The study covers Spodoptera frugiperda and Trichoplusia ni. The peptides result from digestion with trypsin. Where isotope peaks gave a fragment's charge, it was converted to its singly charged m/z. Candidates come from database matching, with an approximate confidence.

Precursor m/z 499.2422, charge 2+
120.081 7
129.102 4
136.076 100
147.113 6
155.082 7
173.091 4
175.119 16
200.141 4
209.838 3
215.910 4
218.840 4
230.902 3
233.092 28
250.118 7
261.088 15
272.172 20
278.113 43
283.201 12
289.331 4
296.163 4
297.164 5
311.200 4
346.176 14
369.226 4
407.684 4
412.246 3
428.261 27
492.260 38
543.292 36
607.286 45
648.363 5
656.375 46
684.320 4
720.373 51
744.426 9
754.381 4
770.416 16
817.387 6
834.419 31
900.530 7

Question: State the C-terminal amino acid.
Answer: R = arginine.

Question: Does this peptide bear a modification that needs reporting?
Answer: Yes, this peptide has oxidation on M6.

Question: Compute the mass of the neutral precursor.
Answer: 996.470 Da [(m/z − 1.00728) × 2].

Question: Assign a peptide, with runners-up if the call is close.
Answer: {"YNLDAM(+15.99)VR": "very high"}

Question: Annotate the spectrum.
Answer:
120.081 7 ?
129.102 4 ?
136.076 100 imm Y
147.113 6 ?
155.082 7 ?
173.091 4 ?
175.119 16 y1
200.141 4 ?
209.838 3 ?
215.910 4 ?
218.840 4 ?
230.902 3 ?
233.092 28 ?
250.118 7 a2
261.088 15 b2-17
272.172 20 ?
278.113 43 b2
283.201 12 ?
289.331 4 ?
296.163 4 ?
297.164 5 ?
311.200 4 ?
346.176 14 ?
369.226 4 ?
407.684 4 ?
412.246 3 ?
428.261 27 y4-64
492.260 38 y4
543.292 36 y5-64
607.286 45 y5
648.363 5 ?
656.375 46 y6-64
684.320 4 ?
720.373 51 y6
744.426 9 ?
754.381 4 ?
770.416 16 y7-64
817.387 6 y7-17
834.419 31 y7
900.530 7 ?